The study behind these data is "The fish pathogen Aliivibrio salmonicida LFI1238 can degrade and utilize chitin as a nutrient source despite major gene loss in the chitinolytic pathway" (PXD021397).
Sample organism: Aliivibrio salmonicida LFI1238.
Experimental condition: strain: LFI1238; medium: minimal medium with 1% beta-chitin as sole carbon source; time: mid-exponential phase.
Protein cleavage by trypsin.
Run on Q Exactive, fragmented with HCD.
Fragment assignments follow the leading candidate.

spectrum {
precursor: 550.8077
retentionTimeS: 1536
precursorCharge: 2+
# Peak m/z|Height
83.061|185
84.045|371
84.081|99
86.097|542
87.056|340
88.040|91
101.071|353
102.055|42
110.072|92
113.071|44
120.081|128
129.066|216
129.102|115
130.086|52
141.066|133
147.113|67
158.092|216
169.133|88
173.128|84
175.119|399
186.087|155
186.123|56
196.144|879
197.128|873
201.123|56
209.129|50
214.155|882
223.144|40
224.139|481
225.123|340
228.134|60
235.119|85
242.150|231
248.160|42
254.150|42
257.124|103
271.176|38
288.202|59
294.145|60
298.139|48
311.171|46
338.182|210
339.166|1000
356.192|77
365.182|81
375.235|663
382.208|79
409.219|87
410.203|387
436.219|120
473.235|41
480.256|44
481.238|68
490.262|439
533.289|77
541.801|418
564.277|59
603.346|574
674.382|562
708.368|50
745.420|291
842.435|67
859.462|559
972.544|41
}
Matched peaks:
m/z 339.166: b3-NH3
m/z 214.155: a2
m/z 375.235: y3
m/z 603.346: y5
m/z 674.382: y6
m/z 859.462: y8
m/z 86.097: immonium L/I
m/z 224.139: b2-H2O
m/z 490.262: y4
m/z 541.801: prec-H2O²⁺
m/z 175.119: y1
m/z 410.203: b4-NH3
m/z 84.045: immonium Q-NH3
m/z 101.071: a1
m/z 87.056: immonium N
m/z 225.123: b2-NH3
m/z 745.420: y7
m/z 242.150: b2
m/z 158.092: y1-NH3
m/z 338.182: b3-H2O
m/z 186.087: int. NA
m/z 257.124: int. NAA
m/z 88.040: immonium D
m/z 409.219: b4-H2O
m/z 173.128: int. SL-CO
m/z 356.192: b3
m/z 481.238: b5-NH3
m/z 842.435: y8-NH3
m/z 228.134: int. LN
m/z 288.202: y2
m/z 201.123: int. SL
m/z 708.368: b7-H2O
m/z 480.256: b5-H2O
m/z 473.235: y4-NH3
m/z 972.544: y9
m/z 271.176: y2-NH3
Sequence: QLNAAIDSLR
Estimated probability: 0.99
Modified residues: none
Molecular formula: C46H81N15O16
Backbone bonds with an ion: 9 of 9
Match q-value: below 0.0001
Protein's organism: Aliivibrio salmonicida
Order not fixed by the main ion series: none